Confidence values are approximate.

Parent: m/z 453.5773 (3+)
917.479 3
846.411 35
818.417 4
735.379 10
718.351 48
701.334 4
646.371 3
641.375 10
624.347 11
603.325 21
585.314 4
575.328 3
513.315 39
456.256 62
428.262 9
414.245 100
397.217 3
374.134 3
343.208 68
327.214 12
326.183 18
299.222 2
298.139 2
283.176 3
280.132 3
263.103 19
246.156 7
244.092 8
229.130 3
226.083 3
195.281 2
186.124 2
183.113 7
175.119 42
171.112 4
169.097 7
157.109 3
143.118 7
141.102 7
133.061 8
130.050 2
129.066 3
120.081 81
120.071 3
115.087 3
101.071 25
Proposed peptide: RGLEFDQVAPAR
How sure: firm, 99%
Next best: none in contention
Chemical formula: C59H95N19O18
Explained intensity: 91%
Cleavages seen: 9 of 11
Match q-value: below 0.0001
Order not shown by the fragments: R1-L3
Peak labels: 101.071 = Q immonium, 120.081 = F immonium, 141.102 = int AP-28, 143.118 = int GL-28, 157.109 = y1-18, 169.097 = int AP, 171.112 = int GL, 175.119 = y1, 229.130 = y2-17, 244.092 = int DQ, 246.156 = y2, 263.103 = int FD, 299.222 = a3, 326.183 = y3-17, 327.214 = b3, 343.208 = y3, 397.217 = y4-17, 414.245 = y4, 428.262 = a4, 456.256 = b4, 513.315 = y5, 575.328 = a5, 585.314 = b5-18, 603.325 = b5, 624.347 = y6-17, 641.375 = y6, 718.351 = b6, 818.417 = a7, 846.411 = b7

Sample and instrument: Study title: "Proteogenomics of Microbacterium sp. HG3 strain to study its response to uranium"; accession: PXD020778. organism=Microbacterium sp. The sample: strain: HG3. The proteins had been digested by trypsin. The mass spectrometer used for acquisition was Q Exactive HF.